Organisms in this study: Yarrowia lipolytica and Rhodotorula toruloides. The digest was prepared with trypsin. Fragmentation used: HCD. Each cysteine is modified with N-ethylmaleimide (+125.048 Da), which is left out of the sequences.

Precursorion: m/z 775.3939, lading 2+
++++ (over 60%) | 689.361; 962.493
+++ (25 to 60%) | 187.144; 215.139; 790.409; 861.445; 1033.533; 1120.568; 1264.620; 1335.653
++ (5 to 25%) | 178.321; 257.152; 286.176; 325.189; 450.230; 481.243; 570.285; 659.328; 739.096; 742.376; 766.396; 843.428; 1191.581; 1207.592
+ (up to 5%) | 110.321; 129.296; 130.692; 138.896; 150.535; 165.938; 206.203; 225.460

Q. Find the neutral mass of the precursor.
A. Neutral mass = 2 × (m/z − 1.00728) = 1548.773 Da.

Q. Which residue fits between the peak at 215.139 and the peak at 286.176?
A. The step is 71.037; alanine (A) has residue mass 71.037 and matches it.

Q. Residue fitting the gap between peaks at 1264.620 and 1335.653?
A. The two peaks differ by 71.033; this matches alanine (A), residue mass 71.037.

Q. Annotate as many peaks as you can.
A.
| m/z | ion |
|---|---|
| 450.230 | y4 |
| 689.361 | y7 |
| 790.409 | y8 |
| 962.493 | y10 |
| 1033.533 | y11 |
| 1120.568 | y12 |
| 1207.592 | y13 |
| 1264.620 | y14 |
| 1335.653 | y15 |
| 215.139 | b2 |
| 286.176 | b3 |
| 861.445 | b10 |
| 659.328 | y15-H2O 2+ |
| 325.189 | b4-H2O |
| 570.285 | b7-H2O |
| 742.376 | b9-H2O |
| 843.428 | b10-H2O |
| 187.144 | a2 |
| 766.396 | parent-H2O 2+ |

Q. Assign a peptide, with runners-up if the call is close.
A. TLAGSSATATPAASTSR (99%)

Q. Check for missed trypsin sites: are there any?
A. Zero.